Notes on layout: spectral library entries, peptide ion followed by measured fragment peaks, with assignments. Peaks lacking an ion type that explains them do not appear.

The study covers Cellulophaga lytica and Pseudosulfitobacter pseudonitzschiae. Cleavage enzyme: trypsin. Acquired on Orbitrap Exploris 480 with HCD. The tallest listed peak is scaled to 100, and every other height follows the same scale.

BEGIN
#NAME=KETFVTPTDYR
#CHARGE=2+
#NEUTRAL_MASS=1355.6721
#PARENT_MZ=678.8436
M/Z;I(rel);Ion
101.107;6;a1
120.081;4;imm. F
136.076;4;imm. Y
175.119;11;y1
240.135;27;b2-H2O
249.124;5;internal TF
258.145;13;b2
338.182;100;y2
359.194;10;b3
506.261;8;b4
577.335;10;a5
587.318;4;b5-H2O
605.330;14;b5
634.290;5;y5-NH3
651.310;45;y5
669.839;18;prec-H2O 2+
688.362;7;b6-H2O
706.378;12;b6
752.357;62;y6
851.426;44;y7
998.496;34;y8
1019.505;24;b9
1081.533;5;y9-H2O
1099.542;74;y9
1210.566;5;y10-H2O
1228.586;37;y10
END
Match confidence: 99%

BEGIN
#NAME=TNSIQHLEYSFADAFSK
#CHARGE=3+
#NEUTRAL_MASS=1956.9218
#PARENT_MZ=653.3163
M/Z;I(rel);Ion
101.071;28;imm. Q
120.081;100;imm. F
129.102;64;y1-H2O
136.076;78;imm. Y
147.113;27;y1
216.098;47;b2
234.147;30;y2
452.251;28;y4
567.278;32;y5
638.315;57;y6
763.357;29;y13-NH3 2+
785.388;42;y7
871.928;40;y15 2+
872.420;99;y8
1035.475;37;y9
1164.519;34;y10
END
Match confidence: 99%

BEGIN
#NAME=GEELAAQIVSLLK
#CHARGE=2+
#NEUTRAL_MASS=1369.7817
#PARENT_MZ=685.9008
M/Z;I(rel);Ion
159.076;28;a2
187.071;79;b2
316.114;75;b3
460.314;37;y4
672.465;26;y6
800.524;40;y7
871.560;89;y8
942.599;100;y9
1055.676;36;y10
END
Match confidence: 99%

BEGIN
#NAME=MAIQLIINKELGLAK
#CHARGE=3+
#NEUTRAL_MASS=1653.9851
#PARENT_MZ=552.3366
M/Z;I(rel);Ion
101.071;14;imm. Q
104.053;100;imm. M
129.102;24;y1-H2O
130.087;10;y1-NH3
147.113;14;y1
157.134;20;internal AI-CO
175.090;90;a2
185.129;12;internal AI
203.085;82;b2
214.155;10;internal IQ-CO
218.150;33;y2
242.150;63;internal IQ
313.187;26;internal AIQ
355.233;39;internal IQL
388.257;23;y4
426.273;23;internal AIQL
436.766;12;y8 2+
444.225;11;b4
493.306;23;y9 2+
501.341;16;y5
549.849;29;y10 2+
597.873;9;y11-NH3 2+
606.392;59;y11 2+
630.387;22;y6
661.411;41;y12-H2O 2+
661.907;71;y12-NH3 2+
670.415;71;y12 2+
726.961;72;y13 2+
758.479;24;y7
762.480;68;y14 2+
872.520;58;y8
985.606;74;y9
1098.688;51;y10
1211.776;35;y11
END
Match confidence: 99%